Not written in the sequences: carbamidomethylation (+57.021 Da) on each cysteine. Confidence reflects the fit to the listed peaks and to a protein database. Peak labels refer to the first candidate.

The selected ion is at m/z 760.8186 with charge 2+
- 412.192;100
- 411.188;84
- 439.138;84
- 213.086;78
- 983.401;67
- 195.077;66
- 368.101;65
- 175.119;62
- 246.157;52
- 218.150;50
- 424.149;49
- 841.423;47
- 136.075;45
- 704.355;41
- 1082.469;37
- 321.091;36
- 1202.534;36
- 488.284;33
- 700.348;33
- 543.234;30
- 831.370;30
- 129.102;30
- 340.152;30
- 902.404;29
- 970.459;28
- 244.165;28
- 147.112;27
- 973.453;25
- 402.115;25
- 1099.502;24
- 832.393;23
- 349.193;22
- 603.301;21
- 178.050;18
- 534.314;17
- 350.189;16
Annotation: y1 175.119, y2 246.157, y4 488.284, y5 603.301, y6 704.355, y7 841.423, y8 970.459, y9 1099.502, b2 321.091, y9-NH3 1082.469
Peptide candidates: {"[+42.0106]-MM[+15.9949]TEEHTDLEAR": "70%", "[+42.0106]-M[+15.9949]MTEEHTDLEAR": "30%"}
Too few site-determining ions to place the modification firmly.
Source protein: Caveolin-3 (Cav3, P51638); Protein positions: 1-12; Organism: Rattus norvegicus; Observed mass: 1519.623 Da

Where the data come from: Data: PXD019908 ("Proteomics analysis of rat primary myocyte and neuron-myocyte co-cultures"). Taxon: Rattus norvegicus. Sample conditions: material: neonatal cardiomyocyte and sympathetic neuron co-culture cells; treatment: co-culture with sympathetic stellate neurons. Peptides were generated by digestion with trypsin. Instrument of acquisition: Q Exactive.